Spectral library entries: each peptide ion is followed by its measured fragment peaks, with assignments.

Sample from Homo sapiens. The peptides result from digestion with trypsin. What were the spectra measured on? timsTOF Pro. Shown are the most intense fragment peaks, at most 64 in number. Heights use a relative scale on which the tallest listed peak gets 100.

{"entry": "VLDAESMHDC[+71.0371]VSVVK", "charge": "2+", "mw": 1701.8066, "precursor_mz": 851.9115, "MZ": [213.160, 228.331, 316.126, 328.187, 335.178, 399.229, 400.239, 411.184, 416.189, 432.283, 481.255, 520.319, 528.268, 529.248, 552.249, 565.212, 566.289, 573.245, 574.236, 588.280, 591.311, 592.295, 608.284, 615.294, 621.243, 622.780, 641.357, 652.331, 654.818, 665.793, 670.787, 671.312, 679.786, 680.290, 682.292, 688.329, 689.325, 705.400, 736.376, 745.841, 749.370, 760.363, 777.377, 800.343, 802.519, 813.896, 817.896, 820.427, 827.414, 831.416, 831.434, 835.895, 843.408, 843.438, 843.876, 844.082, 957.485, 957.502, 1000.366, 1028.522, 1088.515, 1175.559, 1304.603, 1439.607], "y": [29.2, 19.2, 25.0, 33.6, 21.2, 33.6, 21.5, 19.7, 25.9, 47.8, 23.9, 23.0, 31.2, 21.5, 30.3, 19.2, 24.3, 39.8, 19.9, 19.2, 21.7, 100.0, 26.8, 25.2, 22.6, 21.9, 21.7, 20.6, 19.9, 19.9, 19.2, 20.8, 19.9, 22.3, 25.9, 23.7, 43.1, 32.3, 19.9, 67.5, 23.0, 31.2, 20.8, 26.3, 27.0, 19.5, 26.1, 28.5, 26.6, 24.1, 19.7, 23.4, 46.7, 22.8, 19.0, 31.8, 42.7, 21.9, 21.2, 21.2, 21.7, 62.6, 39.4, 20.8], "annotation": ["b2+", "", "", "b3+", "", "b4+", "", "", "", "y4+", "", "", "b5+", "", "", "", "", "", "", "y10++", "", "", "", "b6+", "", "", "", "", "", "", "b12-H2O++", "", "b12++", "b12++ M+1", "", "y12++", "", "y6+", "", "y13++", "", "", "", "", "", "", "", "y7+", "", "", "", "", "parent-NH3++", "", "", "", "y8+", "", "", "", "y9+", "y10+", "y11+", ""]}
Confidence: 0.99

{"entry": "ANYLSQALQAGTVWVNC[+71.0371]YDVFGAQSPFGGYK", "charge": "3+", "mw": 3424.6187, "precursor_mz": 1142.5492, "MZ": [462.240, 524.240, 549.272, 550.266, 553.328, 618.288, 643.273, 660.371, 666.248, 668.341, 669.332, 677.323, 748.357, 755.377, 801.920, 826.417, 844.427, 859.446, 861.441, 866.395, 883.427, 884.437, 893.960, 912.397, 913.925, 927.497, 952.405, 954.470, 955.460, 989.504, 991.495, 1011.486, 1042.528, 1054.986, 1055.500, 1055.988, 1060.535, 1061.542, 1078.539, 1104.514, 1105.531, 1113.367, 1117.567, 1135.036, 1136.866, 1139.215, 1144.963, 1147.031, 1148.343, 1153.233, 1158.563, 1184.059, 1203.582, 1210.551, 1220.062, 1275.081, 1283.593, 1299.664, 1300.650, 1318.670, 1327.117, 1376.636, 1504.724, 1504.761], "y": [17.4, 11.1, 19.2, 14.3, 12.8, 8.9, 10.0, 9.1, 10.7, 41.9, 30.0, 11.5, 22.8, 75.5, 10.3, 10.7, 10.7, 10.0, 34.4, 10.1, 17.5, 21.9, 16.1, 12.3, 11.2, 9.0, 18.2, 19.0, 17.2, 19.6, 13.0, 100.0, 8.7, 25.3, 10.6, 49.0, 13.5, 17.6, 11.1, 21.5, 15.0, 13.2, 10.6, 21.6, 9.0, 9.5, 10.2, 9.5, 9.3, 10.6, 84.9, 10.3, 15.1, 9.4, 13.2, 9.0, 16.2, 24.7, 11.0, 19.0, 9.2, 19.4, 11.9, 12.4], "annotation": ["b4+", "", "b5+", "", "", "", "", "", "", "y6+", "", "b6+", "b7+", "y7+", "", "", "b8-NH3+", "", "b8+", "y8-NH3+", "y8+", "", "", "y16++", "", "", "", "y9+", "", "b9+", "", "y10+", "b10-H2O+", "y18++", "", "", "b10+", "b10+ M+1", "", "y19++", "", "", "b11+", "", "parent-NH3+++", "", "", "", "", "", "y11+", "", "", "y22-NH3++", "", "", "", "b13-H2O+", "b13-NH3+", "", "", "", "", ""]}
Confidence: 0.99

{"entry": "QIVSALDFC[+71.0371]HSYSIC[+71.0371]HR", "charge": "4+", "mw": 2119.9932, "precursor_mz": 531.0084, "MZ": [224.118, 238.117, 294.184, 323.211, 341.222, 349.181, 362.607, 367.689, 392.232, 436.195, 442.181, 442.281, 454.217, 461.560, 465.252, 466.548, 466.721, 467.251, 474.229, 486.223, 494.678, 494.699, 496.200, 517.778, 517.997, 522.216, 523.754, 537.247, 539.327, 542.200, 586.263, 594.235, 599.303, 608.354, 616.312, 643.349, 654.284, 668.334, 686.344, 688.799, 700.394, 710.391, 719.627, 755.321, 756.344, 760.326, 774.321, 811.852, 811.870, 812.856, 832.236, 834.378, 837.441, 849.416, 866.393, 887.378, 891.396, 931.339, 936.436, 937.427, 965.427, 1073.500, 1074.492, 1095.441], "y": [17.0, 16.7, 17.7, 22.1, 18.6, 21.6, 24.4, 18.3, 30.4, 18.8, 15.8, 37.4, 17.0, 36.0, 34.6, 19.8, 21.2, 17.7, 21.0, 49.2, 24.0, 17.9, 16.3, 19.1, 17.7, 18.1, 17.2, 27.1, 19.7, 17.4, 23.3, 16.0, 22.6, 16.2, 16.9, 18.6, 17.4, 16.9, 86.1, 23.5, 16.3, 17.2, 17.2, 40.2, 17.6, 37.0, 17.4, 18.3, 28.0, 20.2, 16.3, 17.6, 16.7, 48.3, 25.4, 16.7, 33.9, 17.2, 100.0, 20.9, 16.9, 21.7, 41.0, 16.2], "annotation": ["", "", "", "b3-H2O+", "b3+", "", "", "", "", "", "", "", "", "", "", "", "", "", "", "y3+", "", "", "", "", "", "", "", "y8++", "", "", "", "", "y4+", "", "", "", "", "y5-H2O+", "y5+", "y10-H2O++", "", "", "", "y11++", "", "", "", "", "y12++", "", "", "", "", "y6+", "", "", "", "", "y7+", "", "b16-NH3++", "y8+", "", ""]}
Confidence: 0.99

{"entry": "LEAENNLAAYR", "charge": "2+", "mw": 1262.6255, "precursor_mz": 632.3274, "MZ": [215.141, 243.135, 314.173, 338.183, 342.177, 409.220, 412.148, 415.221, 425.211, 429.177, 430.170, 443.217, 454.198, 475.740, 480.213, 480.257, 490.241, 497.233, 502.748, 508.206, 511.257, 512.235, 514.263, 515.260, 525.233, 540.207, 540.232, 541.191, 542.257, 557.257, 575.779, 593.341, 596.271, 603.328, 609.256, 614.310, 614.810, 615.303, 623.315, 623.812, 626.279, 636.264, 637.253, 653.290, 654.276, 671.302, 690.356, 707.382, 739.366, 767.359, 784.382, 804.397, 821.425, 832.394, 932.457, 933.450, 950.468, 961.440, 1003.495, 1004.478, 1021.505, 1132.537, 1150.545, 1161.521], "y": [8.8, 19.7, 10.7, 13.8, 2.3, 30.6, 3.8, 3.4, 2.8, 3.1, 2.5, 8.1, 2.9, 2.6, 2.4, 62.2, 4.6, 2.6, 4.2, 2.6, 4.1, 3.0, 2.2, 2.5, 5.7, 2.8, 3.2, 3.7, 5.1, 3.6, 2.7, 33.3, 2.3, 3.4, 3.5, 4.4, 4.9, 3.6, 3.2, 4.0, 3.7, 3.2, 3.8, 4.2, 11.0, 5.3, 3.1, 34.0, 3.2, 3.8, 5.3, 7.3, 67.0, 3.4, 6.1, 7.0, 45.1, 4.9, 3.8, 10.7, 100.0, 6.3, 19.0, 2.8], "annotation": ["a2+", "b2+", "b3+", "y2+", "internal NNL", "y3+", "", "a4+", "b4-H2O+", "", "", "b4+", "", "y8++", "", "y4+", "", "", "y9-NH3++", "", "y9++", "", "", "", "", "", "b5-NH3+", "", "", "b5+", "y10++", "y5+", "", "", "", "", "", "", "parent-H2O++", "parent-NH3++", "", "", "", "b6-H2O+", "b6-NH3+", "b6+", "y6-NH3+", "y6+", "", "b7-NH3+", "b7+", "y7-NH3+", "y7+", "", "y8-H2O+", "y8-NH3+", "y8+", "", "y9-H2O+", "y9-NH3+", "y9+", "y10-H2O+", "y10+", ""]}
Confidence: 0.99

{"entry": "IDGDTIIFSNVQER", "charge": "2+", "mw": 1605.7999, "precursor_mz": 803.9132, "MZ": [328.224, 341.184, 345.154, 359.176, 369.178, 371.123, 383.157, 387.186, 389.131, 401.170, 430.199, 432.222, 443.259, 456.211, 457.195, 466.192, 469.232, 474.221, 482.259, 484.204, 501.279, 502.216, 531.289, 534.256, 542.230, 543.279, 569.295, 570.291, 571.273, 579.282, 587.305, 597.288, 615.299, 624.830, 629.311, 637.309, 645.331, 648.282, 681.348, 700.386, 710.374, 712.376, 728.382, 729.376, 732.365, 738.863, 744.360, 762.369, 795.401, 805.827, 819.456, 861.426, 862.426, 875.443, 879.431, 906.484, 957.503, 992.514, 1005.548, 1071.406, 1105.602, 1206.643, 1378.688, 1494.732], "y": [2.8, 2.3, 2.3, 2.1, 2.7, 13.0, 2.2, 4.2, 9.3, 13.2, 2.7, 12.2, 3.4, 8.7, 3.0, 5.6, 2.2, 8.8, 2.9, 37.0, 2.3, 44.0, 6.2, 2.7, 2.1, 2.5, 7.8, 7.2, 3.1, 5.3, 9.2, 27.2, 36.3, 2.1, 2.4, 2.7, 16.6, 2.6, 4.2, 3.3, 7.6, 2.2, 12.6, 6.2, 55.8, 2.2, 3.5, 3.6, 4.7, 2.7, 3.7, 2.7, 3.6, 3.0, 100.0, 9.4, 3.4, 73.2, 5.5, 3.3, 14.5, 7.4, 5.3, 3.0], "annotation": ["internal TII", "", "", "", "", "", "b4-H2O+", "internal GDTI", "internal DGDT", "b4+", "", "y3+", "", "", "", "", "", "a5+", "", "b5-H2O+", "", "b5+", "y4+", "", "", "", "", "", "", "", "a6+", "b6-H2O+", "b6+", "", "", "", "y5+", "", "", "a7+", "b7-H2O+", "", "b7+", "", "y6+", "", "", "", "parent-NH3++", "", "", "y7-H2O+", "", "b8+", "y7+", "", "", "y8+", "", "", "y9+", "y10+", "y12+", ""]}
Confidence: 0.99